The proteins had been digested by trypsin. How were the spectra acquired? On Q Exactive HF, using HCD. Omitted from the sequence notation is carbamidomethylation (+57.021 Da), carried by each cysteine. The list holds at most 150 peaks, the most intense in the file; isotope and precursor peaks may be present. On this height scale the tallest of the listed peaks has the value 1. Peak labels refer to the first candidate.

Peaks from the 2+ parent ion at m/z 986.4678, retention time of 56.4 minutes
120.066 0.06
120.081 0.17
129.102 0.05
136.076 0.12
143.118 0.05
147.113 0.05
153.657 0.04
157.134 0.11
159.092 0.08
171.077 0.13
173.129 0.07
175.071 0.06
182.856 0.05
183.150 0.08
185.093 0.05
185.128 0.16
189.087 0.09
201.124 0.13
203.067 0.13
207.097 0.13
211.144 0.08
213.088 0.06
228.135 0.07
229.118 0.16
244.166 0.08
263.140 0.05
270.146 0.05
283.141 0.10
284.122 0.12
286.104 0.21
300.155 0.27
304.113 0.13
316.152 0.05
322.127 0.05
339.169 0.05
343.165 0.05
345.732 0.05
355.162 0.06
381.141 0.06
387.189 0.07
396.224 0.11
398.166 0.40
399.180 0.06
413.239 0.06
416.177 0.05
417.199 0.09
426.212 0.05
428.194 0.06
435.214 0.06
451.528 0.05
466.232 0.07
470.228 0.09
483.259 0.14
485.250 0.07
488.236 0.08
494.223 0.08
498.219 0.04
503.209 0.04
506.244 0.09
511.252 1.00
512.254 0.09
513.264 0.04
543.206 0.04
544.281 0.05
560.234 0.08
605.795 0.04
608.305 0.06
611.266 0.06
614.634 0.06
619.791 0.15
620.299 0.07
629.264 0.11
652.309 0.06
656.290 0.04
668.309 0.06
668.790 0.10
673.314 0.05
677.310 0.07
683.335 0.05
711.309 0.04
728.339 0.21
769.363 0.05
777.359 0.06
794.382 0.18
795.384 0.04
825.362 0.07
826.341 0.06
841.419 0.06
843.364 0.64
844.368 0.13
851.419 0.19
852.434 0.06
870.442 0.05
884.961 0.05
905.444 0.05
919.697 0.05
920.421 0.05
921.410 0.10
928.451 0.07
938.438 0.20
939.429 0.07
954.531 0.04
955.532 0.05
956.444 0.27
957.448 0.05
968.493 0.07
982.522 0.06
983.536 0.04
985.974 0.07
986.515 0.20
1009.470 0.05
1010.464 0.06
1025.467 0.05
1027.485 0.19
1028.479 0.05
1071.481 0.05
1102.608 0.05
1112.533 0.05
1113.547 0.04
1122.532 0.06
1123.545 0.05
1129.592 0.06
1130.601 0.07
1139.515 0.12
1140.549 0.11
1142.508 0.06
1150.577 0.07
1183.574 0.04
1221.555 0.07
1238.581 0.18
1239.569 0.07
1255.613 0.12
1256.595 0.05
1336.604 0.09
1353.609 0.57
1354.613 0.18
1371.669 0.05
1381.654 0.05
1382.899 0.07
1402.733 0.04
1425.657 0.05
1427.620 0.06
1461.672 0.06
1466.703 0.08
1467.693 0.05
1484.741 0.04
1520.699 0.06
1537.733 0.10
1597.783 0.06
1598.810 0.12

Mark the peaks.
y1 = 120.066, y2 = 207.097, y3 = 322.127, y4 = 435.214, y5 = 506.244, y14 = 1461.672, b2 = 213.088, b3 = 284.122, b4 = 398.166, b5 = 511.252, b6 = 608.305, b7 = 794.382, b8 = 851.419, b9 = 938.438, b10 = 1025.467, b11 = 1139.515, b12 = 1238.581, b13 = 1353.609, b14 = 1466.703, b15 = 1537.733, y2-H2O = 189.087, y3-H2O = 304.113, y4-H2O = 417.199, y5-H2O = 488.236, b4-NH3 = 381.141, b5-NH3 = 494.223, b7-NH3 = 777.359, b9-H2O = 920.421, b9-NH3 = 921.410, b12-NH3 = 1221.555, b13-NH3 = 1336.604, b15-NH3 = 1520.699, a2 = 185.093, a5 = 483.259, int. IA-CO = 157.134, int. SS = 175.071, int. LP-CO = 183.150, int. IA = 185.128, int. DI-CO = 201.124, int. DS = 203.067, int. LP = 211.144, int. NL = 228.135, int. DI = 229.118, int. PAN = 283.141, int. DIA = 300.155, int. IDS = 316.152, int. AIDS = 387.189, int. PANL = 396.224, int. DIAI = 413.239, int. SNVD = 416.177, int. PWGS = 428.194, int. PWGSSN = 629.264, W immonium = 159.092, b5 isotope = 512.254, b7 isotope = 795.384, b13 isotope = 1354.613

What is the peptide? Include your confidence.
DPANLPWGSSNVDIAIDST, probability 99%

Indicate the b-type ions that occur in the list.
b2, b3, b4, b5, b6, b7, b8, b9, b10, b11, b12, b13, b14 and b15.

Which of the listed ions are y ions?
y1, y2, y3, y4, y5 and y14.

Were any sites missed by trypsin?
Zero.